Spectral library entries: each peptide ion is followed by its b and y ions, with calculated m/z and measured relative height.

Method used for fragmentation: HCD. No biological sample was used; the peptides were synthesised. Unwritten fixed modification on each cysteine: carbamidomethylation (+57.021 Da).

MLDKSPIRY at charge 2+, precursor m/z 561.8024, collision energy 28
(182.081, 11) y1+
(245.132, 22) b2+
(338.182, 5) y2+
(360.159, 20) b3+
(382.227, 13) y6++
(439.740, 31) y7++
(471.265, 13) b8++
(488.254, 9) b4+
(496.282, 32) y8++
(548.319, 65) y4+
(575.286, 16) b5+
(635.351, 100) y5+
(763.446, 40) y6+
(785.423, 2) b7+
(878.473, 95) y7+
(991.557, 17) y8+

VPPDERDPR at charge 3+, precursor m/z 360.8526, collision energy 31
(175.119, 14) y1+
(197.128, 3) b2+
(272.172, 100) y2+
(336.675, 2) y5++
(442.715, 2) y7++

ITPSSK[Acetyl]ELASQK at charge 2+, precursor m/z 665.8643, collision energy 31
(147.113, 3) y1+
(215.139, 9) b2+
(362.203, 6) y3+
(433.241, 5) y4+
(546.325, 5) y5+
(558.798, 100) y10++
(609.322, 6) y11++
(675.367, 4) y6+
(845.473, 3) y7+
(932.505, 11) y8+
(1019.537, 13) y9+
(1116.589, 27) y10+

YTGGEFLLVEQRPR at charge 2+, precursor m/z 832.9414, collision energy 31
(175.119, 34) y1+
(265.118, 22) b2+
(272.172, 62) y2+
(322.140, 4) b3+
(379.161, 9) b4+
(428.273, 9) y3+
(449.267, 10) y7++
(505.809, 12) y8++
(508.204, 16) b5+
(556.331, 100) y4+
(579.343, 78) y9++
(643.864, 4) y10++
(655.272, 18) b6+
(672.375, 13) y11++
(685.374, 28) y5+
(697.359, 15) b12++
(700.886, 57) y12++
(751.410, 37) y13++
(768.356, 19) b7+
(784.442, 28) y6+
(881.440, 19) b8+
(897.526, 31) y7+
(980.509, 9) b9+
(1010.611, 13) y8+
(1109.551, 13) b10+
(1157.679, 10) y9+
(1393.711, 21) b12+
(1400.765, 7) y12+
(1490.764, 6) b13+

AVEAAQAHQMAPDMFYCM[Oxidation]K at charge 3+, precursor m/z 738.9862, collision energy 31
(147.113, 15) y1+
(171.113, 100) b2+
(294.148, 16) y2+
(300.155, 28) b3+
(371.193, 12) b4+
(442.230, 4) b5+
(453.725, 7) b9++
(454.179, 28) y3+
(519.245, 4) b10++
(554.219, 26) y8++
(570.288, 2) b6+
(589.738, 2) y9++
(617.242, 34) y4+
(641.325, 3) b7+
(764.311, 24) y5+
(778.384, 6) b8+
(787.817, 7) y12++
(887.364, 2) y14++
(895.351, 19) y6+
(906.443, 14) b9+
(922.883, 10) y15++
(958.402, 19) y16++
(1010.378, 13) y7+
(1022.923, 25) y17++
(1037.483, 13) b10+
(1107.431, 55) y8+
(1178.468, 13) y9+
(1309.508, 10) y10+
(1320.600, 2) b13+
(1437.567, 4) y11+

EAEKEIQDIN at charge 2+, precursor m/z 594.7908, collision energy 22
(133.061, 100) y1+
(201.087, 5) b2+
(246.145, 17) y2+
(330.130, 3) b3+
(361.172, 15) y3+
(414.709, 1) b7++
(458.225, 2) b4+
(472.222, 48) b8++
(489.230, 19) y4+
(528.764, 32) b9++
(587.267, 5) b5+
(602.314, 3) y5+
(700.351, 19) b6+
(731.357, 2) y6+
(828.410, 25) b7+
(859.452, 5) y7+
(943.437, 89) b8+
(988.495, 6) y8+
(1056.521, 69) b9+

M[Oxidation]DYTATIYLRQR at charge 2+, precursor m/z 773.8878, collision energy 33
(175.119, 11) y1+
(263.070, 7) b2+
(303.178, 5) y2+
(424.759, 2) y6++
(426.133, 7) b3+
(459.279, 2) y3+
(475.283, 2) y7++
(510.801, 6) y8++
(527.181, 2) b4+
(561.325, 4) y9++
(572.363, 2) y4+
(642.857, 100) y10++
(700.370, 6) y11++
(735.426, 5) y5+
(848.510, 3) y6+
(949.558, 4) y7+
(1020.595, 3) y8+
(1121.643, 2) y9+

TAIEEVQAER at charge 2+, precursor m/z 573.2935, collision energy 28
(173.092, 100) b2+
(175.119, 12) y1+
(286.176, 36) b3+
(304.162, 9) y2+
(375.199, 26) y3+
(415.219, 14) b4+
(430.709, 3) y7++
(487.251, 51) y8++
(503.257, 42) y4+
(522.770, 2) y9++
(544.261, 8) b5+
(602.326, 40) y5+
(643.330, 3) b6+
(731.368, 62) y6+
(860.411, 94) y7+
(973.495, 41) y8+
(1044.532, 3) y9+

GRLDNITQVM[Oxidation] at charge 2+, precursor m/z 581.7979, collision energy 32
(166.053, 100) y1+
(214.130, 2) b2+
(265.122, 41) y2+
(335.188, 2) b6++
(385.711, 5) b7++
(393.180, 2) y3+
(442.241, 12) b4+
(449.741, 3) b8++
(494.228, 2) y4+
(499.275, 3) b9++
(556.284, 24) b5+
(669.368, 31) b6+
(770.416, 21) b7+
(898.474, 80) b8+
(997.543, 31) b9+

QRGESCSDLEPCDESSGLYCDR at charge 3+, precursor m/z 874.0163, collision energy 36
(175.119, 27) y1+
(279.635, 2) b5++
(285.167, 6) b2+
(290.146, 7) y2+
(359.650, 3) b6++
(450.177, 14) y3+
(460.680, 10) b8++
(471.231, 9) b4+
(558.263, 8) b5+
(613.240, 27) y4+
(718.294, 5) b6+
(726.324, 8) y5+
(729.785, 12) y12++
(783.345, 25) y6+
(805.326, 5) b7+
(870.377, 28) y7+
(920.353, 100) b8+
(957.409, 39) y8+
(1033.437, 16) b9+
(1086.452, 26) y9+
(1162.479, 54) b10+
(1201.479, 27) y10+
(1361.510, 20) y11+
(1458.562, 42) y12+

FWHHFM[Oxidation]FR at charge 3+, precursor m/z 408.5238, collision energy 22
(304.640, 2) b4++
(308.649, 5) y4++
(322.187, 3) y2+
(334.155, 11) b2+
(377.179, 21) y5++
(378.174, 4) b5++
(445.708, 100) y6++
(469.223, 4) y3+
(471.214, 4) b3+
(538.748, 49) y7++
(608.273, 2) b4+
(616.291, 11) y4+
(753.350, 14) y5+

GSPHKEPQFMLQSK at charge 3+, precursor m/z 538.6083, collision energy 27
(145.061, 26) b2+
(147.113, 26) y1+
(234.145, 30) y2+
(303.668, 13) y5++
(362.203, 13) y3+
(377.202, 13) y6++
(379.172, 4) b4+
(431.214, 26) b8++
(475.287, 35) y4+
(489.758, 61) y8++
(504.749, 13) b9++
(507.267, 9) b5+
(570.269, 17) b10++
(606.328, 61) y5+
(618.326, 52) y10++
(626.811, 9) b11++
(636.310, 13) b6+
(686.856, 91) y11++
(733.363, 9) b7+
(734.356, 9) b13++
(735.382, 100) y12++
(753.396, 91) y6+
(861.421, 4) b8+
(881.455, 9) y7+
(978.508, 17) y8+
(1235.645, 4) y10+

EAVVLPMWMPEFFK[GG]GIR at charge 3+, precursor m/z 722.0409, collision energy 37
(175.119, 4) y1+
(201.087, 17) b2+
(300.155, 14) b3+
(345.224, 4) y3+
(367.719, 1) y5++
(399.224, 5) b4+
(441.253, 1) y6++
(512.308, 3) b5+
(554.301, 13) y8++
(587.362, 5) y4+
(609.361, 2) b6+
(619.821, 2) y9++
(734.431, 5) y5+
(740.401, 1) b7+
(826.907, 1) y12++
(881.499, 14) y6+
(1010.542, 9) y7+
(1107.595, 100) y8+
(1238.635, 19) y9+
(1424.714, 15) y10+
(1555.755, 3) y11+
(1652.808, 2) y12+

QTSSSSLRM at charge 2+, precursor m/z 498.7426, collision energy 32
(150.058, 8) y1+
(230.114, 10) b2+
(306.159, 10) y2+
(340.673, 1) y6++
(419.243, 14) y3+
(424.217, 21) b8++
(506.276, 47) y4+
(593.308, 71) y5+
(680.340, 50) y6+
(767.372, 100) y7+
(868.419, 20) y8+